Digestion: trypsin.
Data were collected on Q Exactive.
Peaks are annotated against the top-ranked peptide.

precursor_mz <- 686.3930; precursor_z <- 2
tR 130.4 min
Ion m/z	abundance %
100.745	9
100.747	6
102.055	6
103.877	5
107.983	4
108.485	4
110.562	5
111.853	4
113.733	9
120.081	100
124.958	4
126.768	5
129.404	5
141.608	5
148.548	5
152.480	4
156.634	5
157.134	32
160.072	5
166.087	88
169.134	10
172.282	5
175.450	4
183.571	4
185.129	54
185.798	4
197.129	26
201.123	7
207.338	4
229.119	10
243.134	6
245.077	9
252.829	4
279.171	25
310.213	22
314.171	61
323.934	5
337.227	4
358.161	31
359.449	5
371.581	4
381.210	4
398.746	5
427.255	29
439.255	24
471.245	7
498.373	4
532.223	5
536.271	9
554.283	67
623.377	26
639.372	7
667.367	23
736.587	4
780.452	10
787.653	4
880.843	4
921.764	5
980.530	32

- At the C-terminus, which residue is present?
  Residue: phenylalanine (F).

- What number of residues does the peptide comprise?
  Its length is 12 residues.

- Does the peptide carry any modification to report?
  No, none.

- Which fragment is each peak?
  166.087 is y1 | 279.171 is y2 | 185.129 is b2 | 314.171 is b3 | 427.255 is b4 | 623.377 is b6 | 980.530 is b9 | 157.134 is a2 | 169.134 is int PV-CO | 197.129 is int PV | 201.123 is int DL-CO | 229.119 is int DL | 243.134 is int EL | 245.077 is int ED | 310.213 is int LPV | 358.161 is int LED | 439.255 is int ELPV | 471.245 is int LEDL | 554.283 is int PVLED | 667.367 is int PVLEDL | 102.055 is immonium E | 120.081 is immonium F

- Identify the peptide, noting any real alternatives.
  LAELPVLEDLLF
Reliability: 0.99

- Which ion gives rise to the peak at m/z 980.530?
  Identity of m/z 980.530: b9 - the first 9 residues (LAELPVLED), charge 1+.

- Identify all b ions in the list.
  b2, b3, b4, b6 and b9.